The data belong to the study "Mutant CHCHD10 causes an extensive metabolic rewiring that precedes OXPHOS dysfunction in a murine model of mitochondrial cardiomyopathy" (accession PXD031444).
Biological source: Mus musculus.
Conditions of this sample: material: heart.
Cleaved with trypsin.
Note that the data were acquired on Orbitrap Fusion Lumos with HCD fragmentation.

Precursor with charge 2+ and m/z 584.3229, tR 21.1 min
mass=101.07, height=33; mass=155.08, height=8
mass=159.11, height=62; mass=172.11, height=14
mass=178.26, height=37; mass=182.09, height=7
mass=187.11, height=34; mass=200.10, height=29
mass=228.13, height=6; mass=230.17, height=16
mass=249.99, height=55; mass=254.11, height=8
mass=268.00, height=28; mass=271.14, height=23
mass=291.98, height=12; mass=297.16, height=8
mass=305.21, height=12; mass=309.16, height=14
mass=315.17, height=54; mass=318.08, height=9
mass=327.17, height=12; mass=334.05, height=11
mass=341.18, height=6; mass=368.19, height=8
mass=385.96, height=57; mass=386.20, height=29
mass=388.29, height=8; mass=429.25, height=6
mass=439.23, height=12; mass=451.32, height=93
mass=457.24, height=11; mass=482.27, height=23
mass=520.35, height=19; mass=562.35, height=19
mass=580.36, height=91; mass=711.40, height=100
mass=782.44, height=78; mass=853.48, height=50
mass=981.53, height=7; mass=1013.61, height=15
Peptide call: SVQAAMEK(+304.21)
Estimated probability: 0.99
PTMs: a TMTpro tag on K8 | Calculated mass: 1166.6290 Da | Bonds covered: 6 of 7 | Protein's organism: Mus musculus | Observed mass: 1166.631 Da
Assignments:
451.32 y1
580.36 y2
711.40 y3
782.44 y4
853.48 y5
981.53 y6
187.11 b2
315.17 b3
386.20 b4
457.24 b5
562.35 y2-H2O
482.27 y6-H2O 2+
297.16 b3-H2O
368.19 b4-H2O
439.23 b5-H2O
159.11 a2
429.25 a5
172.11 QA-CO internal
200.10 QA internal
228.13 VQ internal
271.14 QAA internal
101.07 immonium Q
305.21 tag ion